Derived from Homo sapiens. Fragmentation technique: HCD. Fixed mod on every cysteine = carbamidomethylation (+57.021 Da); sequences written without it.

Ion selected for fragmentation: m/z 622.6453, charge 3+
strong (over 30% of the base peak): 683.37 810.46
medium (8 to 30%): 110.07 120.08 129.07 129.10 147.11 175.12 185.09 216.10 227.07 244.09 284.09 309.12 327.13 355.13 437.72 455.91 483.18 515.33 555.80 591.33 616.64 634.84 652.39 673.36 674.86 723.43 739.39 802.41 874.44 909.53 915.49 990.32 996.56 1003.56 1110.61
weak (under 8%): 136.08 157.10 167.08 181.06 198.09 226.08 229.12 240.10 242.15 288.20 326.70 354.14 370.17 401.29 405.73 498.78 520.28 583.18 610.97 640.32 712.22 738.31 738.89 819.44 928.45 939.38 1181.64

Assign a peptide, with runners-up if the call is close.
1. QDGAEPSANSVSAHNLLR (confident, 99%)

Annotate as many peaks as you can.
- y1, 175.12
- y2, 288.20
- y3, 401.29
- y4, 515.33
- y5, 652.39
- y5(2+), 326.70
- y6, 723.43
- y7, 810.46
- y7(2+), 405.73
- y8, 909.53
- y9, 996.56
- y9(2+), 498.78
- y10, 1110.61
- y10(2+), 555.80
- y11, 1181.64
- y11(2+), 591.33
- y12(2+), 634.84
- y13(2+), 683.37
- b2, 244.09
- y13-17(2+), 674.86
- y14-18(2+), 738.89
- b2-18, 226.08
- b2-17, 227.07
- b3-17, 284.09
- b4-18, 354.14
- b4-17, 355.13
- b5-18, 483.18
- b8-18, 738.31
- b10-18, 939.38
- a2, 216.10
- prec-18(3+), 616.64
- int(GA), 129.07
- int(PS-28), 157.10
- int(PS-18), 167.08
- int(PS), 185.09
- int(PSAN), 370.17
- imm(H), 110.07
- y14-18(2+)+i, 739.39

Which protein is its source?
Spermatogenesis-associated protein 20 (SPATA20, Q8TB22), residues 638 to 655.

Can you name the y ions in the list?
y1, y2, y3, y4, y5, y6, y7, y8, y9, y10, y11, y12 and y13.